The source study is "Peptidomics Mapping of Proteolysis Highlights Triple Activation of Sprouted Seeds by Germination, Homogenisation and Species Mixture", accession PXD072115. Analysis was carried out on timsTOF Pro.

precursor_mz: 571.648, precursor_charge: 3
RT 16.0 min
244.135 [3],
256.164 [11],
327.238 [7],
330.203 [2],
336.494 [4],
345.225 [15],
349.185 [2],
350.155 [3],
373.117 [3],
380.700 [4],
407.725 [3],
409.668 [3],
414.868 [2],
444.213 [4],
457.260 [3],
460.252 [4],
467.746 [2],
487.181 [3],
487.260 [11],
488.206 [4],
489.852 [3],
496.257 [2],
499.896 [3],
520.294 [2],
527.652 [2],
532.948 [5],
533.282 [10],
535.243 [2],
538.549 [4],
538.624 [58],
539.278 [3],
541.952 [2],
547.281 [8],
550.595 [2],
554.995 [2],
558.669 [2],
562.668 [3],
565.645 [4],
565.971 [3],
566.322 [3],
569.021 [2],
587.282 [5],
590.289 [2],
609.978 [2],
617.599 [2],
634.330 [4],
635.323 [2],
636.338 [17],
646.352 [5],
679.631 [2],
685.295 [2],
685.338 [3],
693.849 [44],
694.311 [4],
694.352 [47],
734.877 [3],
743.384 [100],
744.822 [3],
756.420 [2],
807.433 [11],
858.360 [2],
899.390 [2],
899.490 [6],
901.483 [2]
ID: VKVDESRPGVVSDGLR
Estimated confidence: 0.99
Other contenders: nothing close
PTMs: none; Chemical formula: C72H125N23O25; Intensity explained: 72%; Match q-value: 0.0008; Organism: Cicer arietinum; Measured neutral mass: 1711.922 Da; Specificity: one end was not made by the enzyme; Residues whose order the peaks leave open: E5-R7, P8-V10, G14-R16
Ion assignments:
  256.164 int GVV
  327.238 b3
  345.225 y3
  407.725 b7 2+
  460.252 y4
  488.206 int DESR
  538.624 y15 3+
  547.281 y5
  565.645 precursor-H2O 3+
  565.971 precursor-NH3 3+
  636.338 y12 2+
  646.352 y6
  685.338 y13-NH3 2+
  693.849 y13 2+
  694.352 y13 2+ M+1
  734.877 y14-NH3 2+
  743.384 y14 2+
  807.433 y15 2+
  899.490 y9